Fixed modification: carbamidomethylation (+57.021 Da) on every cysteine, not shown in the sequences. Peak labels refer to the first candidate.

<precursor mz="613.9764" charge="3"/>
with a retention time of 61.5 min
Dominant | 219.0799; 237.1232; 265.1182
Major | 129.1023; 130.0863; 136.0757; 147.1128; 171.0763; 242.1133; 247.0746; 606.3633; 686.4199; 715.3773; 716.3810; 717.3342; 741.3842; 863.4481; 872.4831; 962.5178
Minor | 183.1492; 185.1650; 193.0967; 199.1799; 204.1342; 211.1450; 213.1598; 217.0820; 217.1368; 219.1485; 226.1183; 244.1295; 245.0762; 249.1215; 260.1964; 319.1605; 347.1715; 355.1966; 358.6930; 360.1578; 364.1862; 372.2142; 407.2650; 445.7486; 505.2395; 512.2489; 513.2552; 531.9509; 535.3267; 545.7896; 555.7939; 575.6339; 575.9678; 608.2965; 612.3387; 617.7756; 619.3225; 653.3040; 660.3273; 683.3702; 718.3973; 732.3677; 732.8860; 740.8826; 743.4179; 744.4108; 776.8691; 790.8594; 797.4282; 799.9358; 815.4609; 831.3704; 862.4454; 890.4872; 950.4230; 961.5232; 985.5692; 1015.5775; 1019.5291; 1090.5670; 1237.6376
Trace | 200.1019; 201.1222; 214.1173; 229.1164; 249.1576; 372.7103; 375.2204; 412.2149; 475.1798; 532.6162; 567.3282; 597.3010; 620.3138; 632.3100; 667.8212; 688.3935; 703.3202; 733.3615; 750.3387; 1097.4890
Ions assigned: 129.1023 = y(1)-H2O, 130.0863 = y(1)-NH3, 147.1128 = y(1), 204.1342 = y(3)²⁺, 219.0799 = a(2), 247.0746 = b(2), 260.1964 = y(2), 347.1715 = internal-AQF, 360.1578 = b(3), 372.2142 = y(6)²⁺, 407.2650 = y(3), 445.7486 = y(7)²⁺, 475.1798 = b(4), 531.9509 = y(13)³⁺, 535.3267 = y(4), 545.7896 = y(9)²⁺, 575.6339 = y(14)³⁺, 575.9678 = y(14)³⁺ isotope, 606.3633 = y(5), 608.2965 = parent-NH3³⁺, 617.7756 = b(10)²⁺, 619.3225 = y(10)²⁺, 653.3040 = b(11)²⁺, 683.3702 = y(11)²⁺, 717.3342 = b(12)²⁺, 732.3677 = y(12)-NH3²⁺, 740.8826 = y(12)²⁺, 741.3842 = y(12)²⁺ isotope, 743.4179 = y(6), 750.3387 = b(6), 790.8594 = b(13)²⁺, 797.4282 = y(13)²⁺, 890.4872 = y(7), 950.4230 = b(8), 1019.5291 = y(8), 1090.5670 = y(9), 1097.4890 = b(9), 1237.6376 = y(10)
Likeliest peptide: DMLDKFAEFHAQFLK
Confidence: 0.99
Not ruled out: none
PTMs: none
Elemental formula: C86H126N20O23S
Matched intensity: 41%
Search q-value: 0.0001
Source protein: alanine transaminase (PSYICH_LOCUS15622, A0A9P0GGT7)
Protein positions: 508-522
Order taken from the database: none

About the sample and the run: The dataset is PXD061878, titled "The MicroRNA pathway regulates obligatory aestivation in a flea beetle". Sample origin: Psylliodes chrysocephalus. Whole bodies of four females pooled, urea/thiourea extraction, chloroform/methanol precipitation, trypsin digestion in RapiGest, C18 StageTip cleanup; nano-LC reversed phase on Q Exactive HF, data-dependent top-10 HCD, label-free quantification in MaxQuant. Sample details: material: whole body, adult females (pool of 4). Digestion was done with trypsin. Fragmented by HCD.